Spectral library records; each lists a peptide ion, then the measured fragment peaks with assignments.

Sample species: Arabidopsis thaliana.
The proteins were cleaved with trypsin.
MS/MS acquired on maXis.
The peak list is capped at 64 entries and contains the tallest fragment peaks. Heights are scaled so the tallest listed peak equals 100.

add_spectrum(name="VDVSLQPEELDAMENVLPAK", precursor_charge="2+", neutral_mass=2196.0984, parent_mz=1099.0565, mz_array=np.array([1555.769,642.346,315.203,514.286,1683.825,428.286,1096.569,1882.910,496.277,624.335,543.277,397.206,525.266,1087.543,972.515,401.202,1200.628,1070.517,778.386,1090.549,486.290,842.416,997.486,770.441,415.216,942.474,1096.518,614.348,1769.827,531.313,992.007,428.247,1188.618,329.182,1074.542,785.456,819.501,1101.606,414.271,1118.587,1110.571,1769.844,582.360,641.400,473.280,1329.673,1225.590,1666.803,508.237,1159.450,908.444,894.994,314.171,1014.485,468.280,1427.678,607.300,1288.683,868.444,902.491,1289.666,897.501,1558.717,898.954]), intensity_array=np.array([100,93,40,27,16,16,15,15,13,13,13,10,10,9,8,8,8,7,7,7,7,6,6,6,6,6,6,6,6,5,4,4,4,4,4,4,4,4,4,4,4,3,3,3,3,3,3,3,3,3,2,2,2,2,2,2,2,2,2,2,2,2,2,2]), label=["y14","b6","y3","b5","y15","y4","","b17","b5-H2O","b6-H2O","","","","y10","y9","b4","y11","y10-NH3","y14 2+","precursor-NH3 2+","a5","y15 2+","b9","y7","internal DVSL","y17 2+","","a6","b16","","y18 2+","internal VSLQ","","internal SLQ","","","","","","","b10","","","y6","","y12","b11","y15-NH3","","","","","b3","","","b13","","","b8","","","","","y16 2+"])
Confidence in the match: confident, 99%

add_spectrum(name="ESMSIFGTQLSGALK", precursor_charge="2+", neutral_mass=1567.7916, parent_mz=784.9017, mz_array=np.array([1021.566,874.497,417.143,1221.683,399.132,512.218,530.228,1134.652,475.286,817.480,484.221,399.184,1188.532,435.152,312.101,384.150,330.112,716.429,588.371,1003.552,985.506,995.488,1109.534,520.240,1098.579,502.230,364.151,775.382,348.121,597.798,374.174,397.278,343.161,312.155,583.276,699.400,855.505,883.371,695.439,938.469,345.105,389.147,596.792,314.156,765.378,787.440,1004.520,711.372,616.305,695.303,1192.575,1035.489,567.830,972.467,382.212,513.249,912.430,324.690,847.404,215.142,286.143,528.319,546.248,815.398]), intensity_array=np.array([100,71,38,27,25,19,18,14,12,12,11,11,11,10,10,10,10,9,9,8,7,7,7,7,7,7,7,7,7,6,6,6,6,6,6,6,6,6,6,5,5,5,5,5,5,5,5,5,5,5,5,5,5,5,5,4,4,4,4,4,4,4,4,4]), label=["y10","y9","b4-H2O","y12","","","b5-H2O","y11","y5","y8","","","","b4","","","b3-H2O","y7","y6","y10-H2O","","","","","","","","","b3","","","","","","","y7-NH3","","","","","","","","","","","","y14-H2O 2+","","b6","","","y11 2+","","","","","","","","","","",""])
Confidence in the match: confident, 99%